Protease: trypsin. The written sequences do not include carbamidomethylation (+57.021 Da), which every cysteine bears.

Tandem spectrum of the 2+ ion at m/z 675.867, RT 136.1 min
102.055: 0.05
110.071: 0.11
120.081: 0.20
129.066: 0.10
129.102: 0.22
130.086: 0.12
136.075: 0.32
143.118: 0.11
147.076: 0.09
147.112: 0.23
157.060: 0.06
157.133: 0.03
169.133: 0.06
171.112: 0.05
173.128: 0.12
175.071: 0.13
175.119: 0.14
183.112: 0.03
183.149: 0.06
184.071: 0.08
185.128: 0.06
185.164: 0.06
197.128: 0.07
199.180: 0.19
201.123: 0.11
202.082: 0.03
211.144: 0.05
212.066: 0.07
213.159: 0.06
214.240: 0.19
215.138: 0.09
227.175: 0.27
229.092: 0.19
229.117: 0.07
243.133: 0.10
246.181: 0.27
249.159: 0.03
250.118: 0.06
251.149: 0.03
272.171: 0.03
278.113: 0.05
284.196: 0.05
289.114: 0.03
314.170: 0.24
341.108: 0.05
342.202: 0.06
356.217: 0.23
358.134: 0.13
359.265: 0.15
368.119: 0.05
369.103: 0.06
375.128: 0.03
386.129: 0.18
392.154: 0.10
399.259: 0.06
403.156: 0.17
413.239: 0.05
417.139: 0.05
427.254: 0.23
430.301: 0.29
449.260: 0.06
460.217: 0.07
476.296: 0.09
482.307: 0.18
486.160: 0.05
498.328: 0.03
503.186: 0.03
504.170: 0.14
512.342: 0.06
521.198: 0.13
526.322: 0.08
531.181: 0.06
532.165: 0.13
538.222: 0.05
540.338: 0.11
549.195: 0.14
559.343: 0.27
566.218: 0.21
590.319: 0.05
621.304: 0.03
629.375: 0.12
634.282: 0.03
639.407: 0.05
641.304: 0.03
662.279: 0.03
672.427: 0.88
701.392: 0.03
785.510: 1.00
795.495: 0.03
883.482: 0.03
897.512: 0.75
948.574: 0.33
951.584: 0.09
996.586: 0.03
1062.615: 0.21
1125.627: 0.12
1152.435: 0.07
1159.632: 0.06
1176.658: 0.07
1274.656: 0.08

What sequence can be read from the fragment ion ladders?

The uncharged mass of the precursor at m/z 675.867 (2+) is 1349.719 Da.

y ladder from the C-terminus, baseline water + proton = 19.018:
y1 147.112: +128.094 = K
y2 246.181: +99.069 = V
y3 359.265: +113.084 = L/I
y4 430.301: +71.036 = A
y5 559.343: +129.042 = E
y6 672.427: +113.084 = L/I
y7 785.510: +113.083 = L/I
y8 948.574: +163.064 = Y
y9 1062.615: +114.041 = N
y10 1176.658: +114.043 = N
Intact peptide (MH+) less the final y ion: 174.07 = maybe S + S

b series, read from the N-terminus, starting from a proton (1.007):
b2 175.071: +174.064 = maybe S + S
b3 289.114: +114.043 = N
b4 403.156: +114.042 = N
b5 566.218: +163.062 = Y

Partial sequence: [gap 174.064]NNYLLEALVK. Any L could be I.

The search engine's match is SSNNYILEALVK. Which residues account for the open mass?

Gap 174.064 -> SS (174.064)
The peptide's calculated mass is 1349.719 Da.

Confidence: almost certain, 99%
Matched peaks:
102.06: imm E
129.10: y1-H2O
130.09: y1-NH3
136.08: imm Y
147.08: a2
147.11: y1
157.06: b2-H2O
157.13: int AL-CO
175.07: b2
184.07: int SN-H2O
185.13: int AL
185.16: int LV-CO
202.08: int SN
213.16: int LV
215.14: int LE-CO
229.09: int NN
243.13: int LE
246.18: y2
250.12: int NY-CO
278.11: int NY
284.20: int ALV
289.11: b3
314.17: int LEA
359.27: y3
386.13: b4-NH3
392.15: int NNY
403.16: b4
413.24: int EALV
427.25: int ILEA
430.30: y4
538.22: a5
549.20: b5-NH3
559.34: y5
566.22: b5
662.28: b6-NH3
672.43: y6
785.51: y7
948.57: y8
1062.62: y9
1159.63: y10-NH3
1176.66: y10
Likely interfering peptide: ILEVPVGEGLLGR, 2+, precursor 676.40. Ions: y1 175.12, b2 227.18, b3 356.22, y7 701.39, y9 897.51, y10 996.59, y11 1125.63